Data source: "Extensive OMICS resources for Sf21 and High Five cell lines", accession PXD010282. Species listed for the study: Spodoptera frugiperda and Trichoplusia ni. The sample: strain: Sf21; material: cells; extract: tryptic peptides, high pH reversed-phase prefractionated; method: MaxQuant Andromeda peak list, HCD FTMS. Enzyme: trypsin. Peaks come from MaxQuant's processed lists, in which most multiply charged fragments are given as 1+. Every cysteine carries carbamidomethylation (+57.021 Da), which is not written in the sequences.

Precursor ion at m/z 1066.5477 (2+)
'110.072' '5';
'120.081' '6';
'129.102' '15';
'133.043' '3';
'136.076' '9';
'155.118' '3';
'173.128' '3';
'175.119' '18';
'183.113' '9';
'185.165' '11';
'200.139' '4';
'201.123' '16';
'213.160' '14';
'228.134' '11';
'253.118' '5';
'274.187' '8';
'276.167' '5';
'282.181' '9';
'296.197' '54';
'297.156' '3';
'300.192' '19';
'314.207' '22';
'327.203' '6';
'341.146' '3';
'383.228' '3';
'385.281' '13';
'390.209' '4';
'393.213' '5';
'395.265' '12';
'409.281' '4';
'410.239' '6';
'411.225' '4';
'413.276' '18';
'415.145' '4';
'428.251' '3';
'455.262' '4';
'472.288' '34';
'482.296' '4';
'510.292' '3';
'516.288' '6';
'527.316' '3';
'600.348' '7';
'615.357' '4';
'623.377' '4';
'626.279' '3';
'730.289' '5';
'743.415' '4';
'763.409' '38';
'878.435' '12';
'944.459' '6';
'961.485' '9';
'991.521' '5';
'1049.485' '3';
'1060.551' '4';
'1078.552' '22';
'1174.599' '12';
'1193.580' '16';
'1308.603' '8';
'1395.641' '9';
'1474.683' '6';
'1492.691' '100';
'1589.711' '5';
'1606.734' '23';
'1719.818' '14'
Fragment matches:
* 136.076 = imm. Y
* 173.128 = a2
* 175.119 = y1
* 183.113 = b2-H2O
* 185.165 = int(LV-CO)
* 200.139 = int(LN-CO)
* 201.123 = b2
* 213.160 = int(LV)
* 228.134 = int(LN)
* 276.167 = y2
* 282.181 = int(SLV-H2O)
* 296.197 = b3-H2O
* 300.192 = int(SLV)
* 314.207 = b3
* 327.203 = int(VLN)
* 385.281 = a4
* 395.265 = b4-H2O
* 413.276 = b4
* 415.145 = int(PSDD)
* 455.262 = y4-NH3
* 472.288 = y4
* 600.348 = y5
* 623.377 = b6-NH3
* 763.409 = y6
* 878.435 = y7
* 991.521 = y8
* 1060.551 = y9-H2O
* 1078.552 = y9
* 1193.580 = y10
* 1308.603 = y11
* 1395.641 = y12
* 1474.683 = y13-H2O
* 1492.691 = y13
* 1589.711 = y14-NH3
* 1606.734 = y14
* 1719.818 = y15
Best match: LSLVLNPSDDSLDYQPVTR (0.99)
Modifications: none
Monoisotopic mass: 2131.0797 Da
Explained intensity: 80%
Cleavages seen: 16 of 18
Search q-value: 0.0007
Order not fixed by the main ion series: L1-S2, P16-V17